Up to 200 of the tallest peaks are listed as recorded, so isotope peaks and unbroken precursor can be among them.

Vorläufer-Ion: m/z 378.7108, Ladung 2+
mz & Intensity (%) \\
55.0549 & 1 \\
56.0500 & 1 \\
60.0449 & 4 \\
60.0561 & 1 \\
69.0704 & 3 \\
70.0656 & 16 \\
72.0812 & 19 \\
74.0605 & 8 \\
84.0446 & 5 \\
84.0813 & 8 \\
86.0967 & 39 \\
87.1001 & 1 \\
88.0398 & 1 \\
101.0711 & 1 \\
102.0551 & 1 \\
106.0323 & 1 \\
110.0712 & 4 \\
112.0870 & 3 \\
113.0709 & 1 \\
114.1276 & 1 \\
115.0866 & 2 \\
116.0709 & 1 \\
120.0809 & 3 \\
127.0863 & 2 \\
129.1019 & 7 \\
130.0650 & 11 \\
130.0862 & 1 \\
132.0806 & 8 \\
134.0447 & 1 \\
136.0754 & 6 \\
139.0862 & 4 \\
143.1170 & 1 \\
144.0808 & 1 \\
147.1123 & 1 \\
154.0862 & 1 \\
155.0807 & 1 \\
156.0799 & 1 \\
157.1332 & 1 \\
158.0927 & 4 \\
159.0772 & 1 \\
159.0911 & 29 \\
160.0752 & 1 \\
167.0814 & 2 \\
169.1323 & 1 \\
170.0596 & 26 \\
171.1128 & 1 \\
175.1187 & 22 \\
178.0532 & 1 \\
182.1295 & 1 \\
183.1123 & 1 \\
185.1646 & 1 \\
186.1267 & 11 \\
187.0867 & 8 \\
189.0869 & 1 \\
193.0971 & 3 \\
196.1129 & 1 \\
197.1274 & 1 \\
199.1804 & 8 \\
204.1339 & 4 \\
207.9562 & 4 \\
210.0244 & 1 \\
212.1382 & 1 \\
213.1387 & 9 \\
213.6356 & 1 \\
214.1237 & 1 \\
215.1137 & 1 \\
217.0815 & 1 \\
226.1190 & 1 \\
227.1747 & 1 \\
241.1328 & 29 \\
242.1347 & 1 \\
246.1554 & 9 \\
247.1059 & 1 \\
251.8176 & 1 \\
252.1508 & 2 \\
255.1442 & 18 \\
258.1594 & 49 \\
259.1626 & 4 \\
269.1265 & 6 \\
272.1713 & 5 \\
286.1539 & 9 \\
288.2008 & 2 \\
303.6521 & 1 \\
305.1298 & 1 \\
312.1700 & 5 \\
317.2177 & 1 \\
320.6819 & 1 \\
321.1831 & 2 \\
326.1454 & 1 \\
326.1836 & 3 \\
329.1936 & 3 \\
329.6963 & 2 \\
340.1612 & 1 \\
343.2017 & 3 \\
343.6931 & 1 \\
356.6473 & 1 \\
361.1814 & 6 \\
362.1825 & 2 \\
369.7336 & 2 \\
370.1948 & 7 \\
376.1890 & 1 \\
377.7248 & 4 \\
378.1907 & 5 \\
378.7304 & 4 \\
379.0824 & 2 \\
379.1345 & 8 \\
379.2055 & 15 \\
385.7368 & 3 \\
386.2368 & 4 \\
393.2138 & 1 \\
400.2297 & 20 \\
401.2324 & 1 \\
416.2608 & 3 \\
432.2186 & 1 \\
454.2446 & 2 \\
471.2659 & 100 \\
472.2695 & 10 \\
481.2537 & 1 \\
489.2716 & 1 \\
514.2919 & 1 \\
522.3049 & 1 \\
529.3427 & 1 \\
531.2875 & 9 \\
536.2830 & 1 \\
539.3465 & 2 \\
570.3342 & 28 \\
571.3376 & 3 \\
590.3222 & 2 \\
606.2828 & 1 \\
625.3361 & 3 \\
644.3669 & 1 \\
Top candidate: WVAGAPR (prob. 0.99)
Modifications: none
Calculated mass: 755.4079 Da
Mass error: -1.1 ppm
Bond coverage: 5 of 6
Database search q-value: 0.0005
Organism: Amycolatopsis mediterranei
Neutral mass: 755.407 Da
Order taken from the database: G4-A5
Explained peaks: [(175.1187, "y1"), (272.1713, "y2"), (400.2297, "y4"), (471.2659, "y5"), (570.3342, "y6"), (286.1539, "b2"), (158.0927, "y1-NH3"), (255.1442, "y2-NH3"), (326.1836, "y3-NH3"), (454.2446, "y5-NH3"), (258.1594, "a2"), (329.1936, "a3"), (370.1948, "prec-NH3 2+"), (143.1170, "int. VA-CO"), (171.1128, "int. VA"), (226.1190, "int. GAP"), (70.0656, "P immonium"), (72.0812, "V immonium"), (112.0870, "R-NH3 immonium"), (159.0911, "W immonium"), (259.1626, "a2 isotope"), (401.2324, "y4 isotope"), (472.2695, "y5 isotope"), (571.3376, "y6 isotope")]
Another precursor seems to contribute: IIVADAR (2+), giving b2 227.1747, y2 246.1554, y3 361.1814, y4 432.2186, y5 531.2875, y6 644.3669

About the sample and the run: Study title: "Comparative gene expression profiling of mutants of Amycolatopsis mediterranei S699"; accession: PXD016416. The specimen is from Amycolatopsis mediterranei S699. The proteins were cleaved with trypsin. MS/MS acquired on Q Exactive.